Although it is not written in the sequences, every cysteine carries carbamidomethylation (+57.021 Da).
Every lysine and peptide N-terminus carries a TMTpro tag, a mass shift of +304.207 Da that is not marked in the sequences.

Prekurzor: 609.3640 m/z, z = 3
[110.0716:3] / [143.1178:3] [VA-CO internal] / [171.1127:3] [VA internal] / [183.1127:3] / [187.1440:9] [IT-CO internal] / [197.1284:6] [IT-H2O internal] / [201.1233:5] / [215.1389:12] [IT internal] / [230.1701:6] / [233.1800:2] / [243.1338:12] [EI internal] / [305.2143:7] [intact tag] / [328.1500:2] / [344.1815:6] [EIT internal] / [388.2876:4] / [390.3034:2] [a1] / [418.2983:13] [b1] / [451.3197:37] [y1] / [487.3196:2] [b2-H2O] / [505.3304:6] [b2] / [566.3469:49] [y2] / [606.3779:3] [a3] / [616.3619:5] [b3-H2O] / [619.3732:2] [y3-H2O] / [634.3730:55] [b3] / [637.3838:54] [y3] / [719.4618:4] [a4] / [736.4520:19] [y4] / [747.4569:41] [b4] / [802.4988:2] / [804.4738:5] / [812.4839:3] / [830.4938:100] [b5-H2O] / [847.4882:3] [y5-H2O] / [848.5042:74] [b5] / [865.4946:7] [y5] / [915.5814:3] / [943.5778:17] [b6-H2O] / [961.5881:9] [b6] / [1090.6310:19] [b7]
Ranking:
  ISEITLEVADK (0.99)
Modifications: only the fixed ones
Molecular formula: C69[13C]14H142N14[15N]4O26
Theoretical neutral mass: 1825.0694 Da
Mass error: +0.4 ppm
Explained intensity: 94%
Cleavages seen: 10 of 10
Source protein: Laminin subunit alpha-2 (LAMA2, A0A9F5ICV6)
Residues: 813-823
Species: Python bivittatus

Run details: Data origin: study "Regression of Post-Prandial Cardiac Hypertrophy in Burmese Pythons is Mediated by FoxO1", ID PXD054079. The sample was prepared from Python bivittatus. Conditions of this sample: material: heart ventricle tissue; mixed: pooled feeding timepoints (TMT multiplex). Digest: trypsin. MS used: Q Exactive HF-X. Peaks come from MaxQuant's processed lists, in which most multiply charged fragments are given as 1+.